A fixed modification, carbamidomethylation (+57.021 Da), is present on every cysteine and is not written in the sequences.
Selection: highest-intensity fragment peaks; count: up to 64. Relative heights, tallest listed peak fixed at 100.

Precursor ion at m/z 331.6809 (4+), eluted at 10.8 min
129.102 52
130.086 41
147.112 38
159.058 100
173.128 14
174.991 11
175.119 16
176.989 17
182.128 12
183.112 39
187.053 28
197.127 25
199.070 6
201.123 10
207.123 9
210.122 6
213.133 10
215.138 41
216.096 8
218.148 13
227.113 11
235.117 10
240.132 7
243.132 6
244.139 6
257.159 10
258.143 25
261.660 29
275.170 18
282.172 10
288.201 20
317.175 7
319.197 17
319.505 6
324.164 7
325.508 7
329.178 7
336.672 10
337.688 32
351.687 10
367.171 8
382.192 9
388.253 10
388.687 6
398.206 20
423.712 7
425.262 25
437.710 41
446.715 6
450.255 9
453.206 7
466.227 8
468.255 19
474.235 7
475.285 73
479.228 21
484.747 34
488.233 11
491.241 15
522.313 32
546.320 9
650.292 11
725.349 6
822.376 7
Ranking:
* LELSRPHGDTAK	99%
Mods: none; Explained intensity: 24%; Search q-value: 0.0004; From protein: Gamma-glutamyl hydrolase (GGH, Q92820); Species: Homo sapiens; Termini: one end was not made by the enzyme; Order taken from the database: L1-E2, S4-R5, P6-H7, G8-D9
Peak assignments: 129.102 (y1-H2O); 130.086 (y1-NH3); 147.112 (y1); 201.123 (y2-NH3); 215.138 (a2); 218.148 (y2); 243.132 (b2); 319.197 (y3); 484.747 (y9++); 491.241 (y5); 725.349 (y7)

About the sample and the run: The sample was prepared from Homo sapiens. Sample conditions: material: cord blood serum; clinical group: HLA-conferred type 1 diabetes risk; time: birth. Digest: trypsin. Instrument = Q Exactive HF; fragmentation = HCD.